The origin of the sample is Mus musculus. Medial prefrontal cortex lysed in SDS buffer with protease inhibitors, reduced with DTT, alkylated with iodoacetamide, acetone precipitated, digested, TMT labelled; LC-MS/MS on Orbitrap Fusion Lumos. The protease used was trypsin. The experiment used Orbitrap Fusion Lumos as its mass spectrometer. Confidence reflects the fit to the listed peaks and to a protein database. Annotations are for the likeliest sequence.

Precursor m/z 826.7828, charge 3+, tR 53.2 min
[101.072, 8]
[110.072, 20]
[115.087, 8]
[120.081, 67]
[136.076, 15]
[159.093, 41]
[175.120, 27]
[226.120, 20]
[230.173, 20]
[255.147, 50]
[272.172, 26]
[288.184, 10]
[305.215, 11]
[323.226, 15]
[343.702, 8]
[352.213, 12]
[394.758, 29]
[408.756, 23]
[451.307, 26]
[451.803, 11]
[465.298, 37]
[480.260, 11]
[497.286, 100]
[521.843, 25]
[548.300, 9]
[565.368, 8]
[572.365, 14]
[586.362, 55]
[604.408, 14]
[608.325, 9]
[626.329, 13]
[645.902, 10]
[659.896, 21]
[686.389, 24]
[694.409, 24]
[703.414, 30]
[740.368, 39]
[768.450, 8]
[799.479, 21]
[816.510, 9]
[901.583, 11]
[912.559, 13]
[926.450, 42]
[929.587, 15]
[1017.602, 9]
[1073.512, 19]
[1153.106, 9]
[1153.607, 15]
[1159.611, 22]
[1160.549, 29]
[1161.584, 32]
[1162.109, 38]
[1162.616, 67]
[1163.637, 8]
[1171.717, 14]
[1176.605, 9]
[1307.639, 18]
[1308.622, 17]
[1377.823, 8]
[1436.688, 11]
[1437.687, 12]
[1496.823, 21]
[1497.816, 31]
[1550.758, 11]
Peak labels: 101.072: imm(Q), 120.081: imm(F), 159.093: imm(W), 175.120: y1, 226.120: int(PQ), 255.147: y2-NH3, 272.172: y2, 288.184: b2^2, 305.215: cleaved tag, 343.702: b3-NH3^2, 352.213: b3^2, 408.756: b4^2, 465.298: b5^2, 480.260: y4-NH3, 497.286: y4, 521.843: b6^2, 586.362: b7^2, 608.325: y5-H2O, 626.329: y5, 659.896: b8^2, 686.389: b3-NH3, 694.409: b9-H2O^2, 703.414: b3, 740.368: y6, 799.479: b4-NH3, 816.510: b4, 912.559: b5-NH3, 926.450: y7, 929.587: b5, 1073.512: y8, 1160.549: y9, 1171.717: b7
ID: (tmtpro)-RNQLLLEFSFWNEPQPR (confidence 0.99)
Molecular formula: C108[13C]7H173N29[15N]2O30 | Monoisotopic mass: 2477.3140 Da | Source protein: Protein NipSnap homolog 1 (Nipsnap1, O55125) | Taxon: Mus musculus | Measured neutral mass: 2477.327 Da | Residues the ladder does not order: R1-N2, P14-Q15